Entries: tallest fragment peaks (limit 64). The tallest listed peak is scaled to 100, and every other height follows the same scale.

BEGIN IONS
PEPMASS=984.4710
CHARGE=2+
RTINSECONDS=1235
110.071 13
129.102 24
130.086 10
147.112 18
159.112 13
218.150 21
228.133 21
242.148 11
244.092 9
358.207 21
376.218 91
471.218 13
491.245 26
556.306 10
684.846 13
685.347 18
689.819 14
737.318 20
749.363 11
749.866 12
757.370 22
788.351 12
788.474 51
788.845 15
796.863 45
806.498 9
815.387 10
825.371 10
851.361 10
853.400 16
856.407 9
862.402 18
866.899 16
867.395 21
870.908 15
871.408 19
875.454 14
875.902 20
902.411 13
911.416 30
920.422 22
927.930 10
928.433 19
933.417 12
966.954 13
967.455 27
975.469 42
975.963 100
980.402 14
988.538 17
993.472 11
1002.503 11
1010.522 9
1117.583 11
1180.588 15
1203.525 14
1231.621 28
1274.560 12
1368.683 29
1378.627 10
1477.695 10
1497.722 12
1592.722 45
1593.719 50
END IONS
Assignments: 110.071 immonium H, 129.102 y1-H2O, 130.086 y1-NH3, 147.112 y1, 218.150 y2, 228.133 b2, 244.092 int NE, 358.207 y4-H2O, 376.218 y4, 471.218 b4, 491.245 y5, 684.846 y12 2+, 685.347 y12 2+ isotope, 689.819 b11 2+, 737.318 b6, 749.363 y13 2+, 749.866 y13 2+ isotope, 788.351 b13-NH3 2+, 796.863 b13 2+, 825.371 b14 2+, 851.361 b7, 862.402 y15-NH3 2+, 866.899 b15-H2O 2+, 867.395 b15-H2O 2+ isotope, 870.908 y15 2+, 871.408 y15 2+ isotope, 875.454 y8, 875.902 b15 2+, 902.411 b16-H2O 2+, 911.416 b16 2+, 927.930 y16 2+, 928.433 y16 2+ isotope, 975.469 parent-H2O 2+, 975.963 parent-NH3 2+, 980.402 b8, 988.538 y9, 1117.583 y10, 1231.621 y11, 1368.683 y12, 1378.627 b11, 1477.695 b12, 1497.722 y13, 1592.722 b13, 1593.719 b13 isotope
Candidate sequences:
1. LNNEEHNELREVDGTAK (firm)
Calculated mass: 1966.9344 Da; Precursor mass error: -3.6 ppm; Intensity explained: 76%; Bonds covered: 14 of 16; Protein match: Receptor-interacting serine/threonine-protein kinase 1 (RIPK1, Q13546); Residues: 168-184; Order taken from the database: N3-E4, R10-E11

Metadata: Species of origin: Homo sapiens. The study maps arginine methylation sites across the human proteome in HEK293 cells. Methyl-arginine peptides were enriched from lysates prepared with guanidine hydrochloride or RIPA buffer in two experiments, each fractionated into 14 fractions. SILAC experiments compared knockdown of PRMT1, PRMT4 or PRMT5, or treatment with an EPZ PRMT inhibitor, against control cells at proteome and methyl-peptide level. Sample conditions: strain: HEK293; material: cells; extract: total proteome; method: SILAC labelling; fraction: 06. The digesting enzyme was trypsin. Method used for fragmentation: HCD.